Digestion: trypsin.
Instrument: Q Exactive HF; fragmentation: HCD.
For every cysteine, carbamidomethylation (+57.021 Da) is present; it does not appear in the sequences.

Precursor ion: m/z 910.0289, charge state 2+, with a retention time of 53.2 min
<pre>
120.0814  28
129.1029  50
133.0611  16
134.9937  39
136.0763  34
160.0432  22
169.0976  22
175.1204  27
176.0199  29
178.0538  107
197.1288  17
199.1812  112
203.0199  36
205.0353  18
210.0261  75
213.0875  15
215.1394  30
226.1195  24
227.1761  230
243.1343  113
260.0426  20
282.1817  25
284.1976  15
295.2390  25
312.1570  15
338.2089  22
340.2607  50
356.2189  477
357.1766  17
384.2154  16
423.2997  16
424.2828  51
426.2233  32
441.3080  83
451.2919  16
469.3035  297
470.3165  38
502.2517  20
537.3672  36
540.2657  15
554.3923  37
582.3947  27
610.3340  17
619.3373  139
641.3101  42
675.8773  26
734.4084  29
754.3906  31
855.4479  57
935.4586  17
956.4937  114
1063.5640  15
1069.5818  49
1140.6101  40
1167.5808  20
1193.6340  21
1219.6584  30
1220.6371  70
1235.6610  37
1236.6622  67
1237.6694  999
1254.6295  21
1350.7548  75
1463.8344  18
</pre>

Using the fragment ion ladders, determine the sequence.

The precursor, m/z 910.0289 with charge state 2+, has neutral mass 1818.043 Da.

The y series is read from the C-terminus and starts from water plus a proton (19.018):
y1 175.1204: +156.1026 = R
y3 426.2233: +251.1029 = a gap that could be H + N
y4 540.2657: +114.0424 = N
y5 641.3101: +101.0444 = T
y6 754.3906: +113.0805 = L/I
y7 855.4479: +101.0573 = T
y8 956.4937: +101.0458 = T
y9 1069.5818: +113.0881 = L/I
y10 1140.6101: +71.0283 = A
y11 1237.6694: +97.0593 = P
y12 1350.7548: +113.0854 = L/I
y13 1463.8344: +113.0796 = L/I
How far from the last y ion to MH+? 355.22 = an unresolved gap

b ladder (N-terminus first), start = proton (1.007):
b2 227.1761: +226.1688 = perhaps L/I + L/I
b3 356.2189: +129.0428 = E
b4 469.3035: +113.0846 = L/I
b5 582.3947: +113.0912 = L/I

Combined: [226.1688 Da]ELLPALTTLTN[251.1029 Da]R. These steps give only the mass of each gap. Each L may be isoleucine.

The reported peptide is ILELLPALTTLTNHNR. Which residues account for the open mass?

- IL: calculated 226.168, observed 226.1688
- HN: calculated 251.102, observed 251.1029
The whole peptide comes to 1818.036 Da, against 1818.043 measured.

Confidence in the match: 0.99
What each peak is: int. PA (169.0976); y1 (175.1204); int. LT-H2O (197.1288); a2 (199.1812); int. LT (215.1394); b2 (227.1761); int. LE (243.1343); int. LPA (282.1817); b3-H2O (338.2089); b3 (356.2189); y3 (426.2233); a4 (441.3080); b4-H2O (451.2919); b4 (469.3035); y4 (540.2657); a5 (554.3923); b5 (582.3947); y11-H2O²⁺ (610.3340); y11²⁺ (619.3373); y5 (641.3101); y12²⁺ (675.8773); y6 (754.3906); y7 (855.4479); y8 (956.4937); y9 (1069.5818); y10 (1140.6101); y11-H2O (1219.6584); y11-NH3 (1220.6371); y11 (1237.6694); y12 (1350.7548); y13 (1463.8344)